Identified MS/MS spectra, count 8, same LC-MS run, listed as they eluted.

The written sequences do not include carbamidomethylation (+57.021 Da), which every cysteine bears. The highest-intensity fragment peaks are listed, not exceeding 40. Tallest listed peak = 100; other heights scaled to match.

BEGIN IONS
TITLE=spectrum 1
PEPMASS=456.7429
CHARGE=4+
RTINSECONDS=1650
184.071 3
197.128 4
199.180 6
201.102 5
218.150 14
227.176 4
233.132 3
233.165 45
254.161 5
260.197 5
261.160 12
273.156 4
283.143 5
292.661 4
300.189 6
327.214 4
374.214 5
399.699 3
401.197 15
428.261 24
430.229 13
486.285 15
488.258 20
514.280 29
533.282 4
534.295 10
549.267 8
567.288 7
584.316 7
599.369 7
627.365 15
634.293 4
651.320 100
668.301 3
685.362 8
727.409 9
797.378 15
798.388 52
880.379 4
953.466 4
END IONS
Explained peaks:
b3²⁺: 201.102
y2: 218.150
b2: 254.161
M(+15.99)II internal: 374.214
b3: 401.197
y4: 430.229
a4: 486.285
b4: 514.280
y11²⁺: 549.267
y5: 567.288
a5: 599.369
b5: 627.365
y7: 797.378
y7 M+1: 798.388
y9: 953.466
Best hit: RPM(+15.99)IIVGSGVTEHPDAK at M+1
Reliability: 99%
Mods: oxidation on M3

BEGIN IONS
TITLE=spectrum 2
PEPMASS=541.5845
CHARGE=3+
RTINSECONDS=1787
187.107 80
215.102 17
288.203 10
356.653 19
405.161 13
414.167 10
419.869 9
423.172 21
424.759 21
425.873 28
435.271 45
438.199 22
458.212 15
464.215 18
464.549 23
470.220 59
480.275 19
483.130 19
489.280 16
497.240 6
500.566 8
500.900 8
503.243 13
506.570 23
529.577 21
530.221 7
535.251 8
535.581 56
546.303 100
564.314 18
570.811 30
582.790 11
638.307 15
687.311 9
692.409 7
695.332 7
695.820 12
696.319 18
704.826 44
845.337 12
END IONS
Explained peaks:
a2: 187.107
b2: 215.102
y2: 288.203
y6²⁺: 424.759
y3: 435.271
y10³⁺: 470.220
y7-H2O²⁺: 480.275
b4: 483.130
y7²⁺: 489.280
y11³⁺: 503.243
b8²⁺: 530.221
p-H2O³⁺: 535.581
y4-H2O: 546.303
y4: 564.314
y8²⁺: 570.811
y9-H2O²⁺: 638.307
y5: 692.409
y10-H2O²⁺: 695.820
y10-NH3²⁺: 696.319
y10²⁺: 704.826
Best hit: DVDEYERKEFLR and an aluminium ion in place of three protons (+23.958 Da), position not fixed by the fragments
Reliability: 90%

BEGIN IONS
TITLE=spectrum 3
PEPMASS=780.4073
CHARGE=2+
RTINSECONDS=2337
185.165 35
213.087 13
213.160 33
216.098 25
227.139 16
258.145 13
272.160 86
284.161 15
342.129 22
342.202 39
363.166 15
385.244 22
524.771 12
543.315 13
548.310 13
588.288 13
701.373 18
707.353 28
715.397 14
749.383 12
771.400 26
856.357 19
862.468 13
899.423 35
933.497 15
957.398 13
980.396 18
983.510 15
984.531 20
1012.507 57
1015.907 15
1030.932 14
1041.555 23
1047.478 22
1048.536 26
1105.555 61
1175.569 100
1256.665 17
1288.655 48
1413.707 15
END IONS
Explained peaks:
b3: 272.160
b4: 385.244
b9²⁺: 524.771
b5: 548.310
y9²⁺: 588.288
y11²⁺: 701.373
b12²⁺: 707.353
p-H2O²⁺: 771.400
y7: 899.423
y8: 1012.507
b9: 1048.536
y9: 1175.569
y10: 1288.655
b12: 1413.707
Best hit: SALLYLYHSTLEK + a sodium ion in place of a proton (+21.982 Da) (site open)
Reliability: 90%

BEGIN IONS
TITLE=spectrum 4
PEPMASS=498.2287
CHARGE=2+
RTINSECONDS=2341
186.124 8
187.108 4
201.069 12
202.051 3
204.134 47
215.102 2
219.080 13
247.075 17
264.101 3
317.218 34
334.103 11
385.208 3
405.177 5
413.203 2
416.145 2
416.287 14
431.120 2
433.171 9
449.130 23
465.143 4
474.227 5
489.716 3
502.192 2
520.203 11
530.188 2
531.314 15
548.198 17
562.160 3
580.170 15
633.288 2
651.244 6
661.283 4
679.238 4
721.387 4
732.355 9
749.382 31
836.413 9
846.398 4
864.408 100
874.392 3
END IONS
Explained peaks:
y2-H2O: 186.124
y2-NH3: 187.108
y2: 204.134
DV internal: 215.102
a2: 219.080
b2: 247.075
y3: 317.218
DW(+31.99) internal: 334.103
DVLG internal: 385.208
y4: 416.287
W(+31.99)DV internal: 433.171
DW(+31.99)D internal: 449.130
b3: 465.143
p-NH3²⁺: 489.716
y5: 531.314
DW(+31.99)DV internal: 548.198
b4-H2O: 562.160
b4: 580.170
a5: 651.244
b5: 679.238
y6-NH3: 732.355
y6: 749.382
y7-H2O: 846.398
y7: 864.408
Best hit: MDW(+31.99)DVLGK
Reliability: 90%
Mods: dioxidation on W3

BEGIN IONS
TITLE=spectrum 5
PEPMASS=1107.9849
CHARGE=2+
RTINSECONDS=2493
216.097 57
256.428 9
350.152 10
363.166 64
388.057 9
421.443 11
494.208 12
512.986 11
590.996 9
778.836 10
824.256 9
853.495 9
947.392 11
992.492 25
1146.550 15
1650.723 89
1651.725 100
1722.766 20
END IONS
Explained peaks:
b2: 216.097
FMA internal: 350.152
b3: 363.166
b4: 494.208
y9: 992.492
y15: 1650.723
y15 M+1: 1651.725
Best hit: TNFMAPGMEEDRPMGQIAYG
Reliability: 90%
Mods: none
Peptide ends: one end was not made by the enzyme

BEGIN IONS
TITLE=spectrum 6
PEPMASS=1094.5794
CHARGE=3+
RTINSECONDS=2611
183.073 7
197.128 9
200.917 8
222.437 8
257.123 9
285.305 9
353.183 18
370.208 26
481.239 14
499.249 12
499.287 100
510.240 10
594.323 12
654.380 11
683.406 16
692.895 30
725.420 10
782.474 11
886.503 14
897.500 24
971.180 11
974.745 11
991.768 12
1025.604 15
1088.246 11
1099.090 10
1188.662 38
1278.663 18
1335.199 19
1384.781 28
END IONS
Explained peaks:
PV internal: 197.128
GAQ internal: 257.123
b4-H2O: 353.183
LGAQ internal: 370.208
b5-H2O: 481.239
b5: 499.249
y5: 499.287
b6-H2O: 594.323
y7: 683.406
y13²⁺: 692.895
b7: 725.420
y8: 782.474
y9: 897.500
y10: 1025.604
p-H2O³⁺: 1088.246
y11: 1188.662
y23²⁺: 1278.663
b24²⁺: 1335.199
y13: 1384.781
Best hit: ELGAQLIENCKEVLNANPVYKDVAIPTGPK at M+1
Reliability: 90%
Mods: only the fixed ones

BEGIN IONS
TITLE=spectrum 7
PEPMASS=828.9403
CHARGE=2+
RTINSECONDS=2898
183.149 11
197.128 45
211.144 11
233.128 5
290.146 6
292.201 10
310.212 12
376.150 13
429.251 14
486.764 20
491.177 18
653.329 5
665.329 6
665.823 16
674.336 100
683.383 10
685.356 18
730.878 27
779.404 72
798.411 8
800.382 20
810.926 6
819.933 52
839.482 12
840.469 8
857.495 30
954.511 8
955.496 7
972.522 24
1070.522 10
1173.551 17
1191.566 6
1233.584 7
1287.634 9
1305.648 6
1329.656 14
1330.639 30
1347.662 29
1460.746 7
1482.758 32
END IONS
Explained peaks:
PL-CO internal: 183.149
b2: 197.128
PL internal: 211.144
y2: 290.146
b3-H2O: 292.201
b3: 310.212
PYD internal: 376.150
y7²⁺: 429.251
y8²⁺: 486.764
PYDD internal: 491.177
y11-H2O²⁺: 665.329
y11-NH3²⁺: 665.823
y11²⁺: 674.336
b6: 685.356
y12²⁺: 730.878
y13²⁺: 779.404
b7: 800.382
p-H2O²⁺: 819.933
y7-H2O: 839.482
y7-NH3: 840.469
y7: 857.495
y8-H2O: 954.511
y8-NH3: 955.496
y8: 972.522
y9-NH3: 1070.522
y10-NH3: 1233.584
y11-H2O: 1329.656
y11-NH3: 1330.639
y11: 1347.662
y12: 1460.746
b13: 1482.758
Best hit: VPLPYDDVAQLRDR
Reliability: 99%
Mods: none
Peptide ends: one end was not made by the enzyme

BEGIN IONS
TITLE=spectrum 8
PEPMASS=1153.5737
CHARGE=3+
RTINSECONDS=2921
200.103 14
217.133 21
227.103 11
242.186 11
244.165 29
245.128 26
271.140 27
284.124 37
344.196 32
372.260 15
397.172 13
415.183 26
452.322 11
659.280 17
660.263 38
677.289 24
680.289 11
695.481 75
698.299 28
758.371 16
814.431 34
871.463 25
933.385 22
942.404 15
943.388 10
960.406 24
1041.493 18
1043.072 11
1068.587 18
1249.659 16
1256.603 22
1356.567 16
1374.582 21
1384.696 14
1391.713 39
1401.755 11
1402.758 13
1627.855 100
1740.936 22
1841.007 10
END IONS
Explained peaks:
b2: 200.103
PF-CO internal: 217.133
EP internal: 227.103
LK internal: 242.186
y2: 244.165
PF internal: 245.128
b3: 271.140
EPG internal: 284.124
PFV internal: 344.196
y3: 372.260
EPST internal: 415.183
PLLK internal: 452.322
b6-H2O: 659.280
b6-NH3: 660.263
b6: 677.289
y6: 695.481
y14²⁺: 814.431
b9: 960.406
y9: 1068.587
y22²⁺: 1249.659
b13-H2O: 1356.567
b13: 1374.582
y12: 1401.755
y12 M+1: 1402.758
y14: 1627.855
y15: 1740.936
Best hit: QAAYNEPGEPSTEPFVLPEGYLEEDPLLKPK at M+1
Reliability: 90%
Mods: none

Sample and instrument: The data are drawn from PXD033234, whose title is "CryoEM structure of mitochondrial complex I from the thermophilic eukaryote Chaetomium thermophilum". Organism: Thermochaetoides thermophila. The proteins had been digested by trypsin. Precursors were fragmented using HCD; instrument: Orbitrap Fusion Lumos.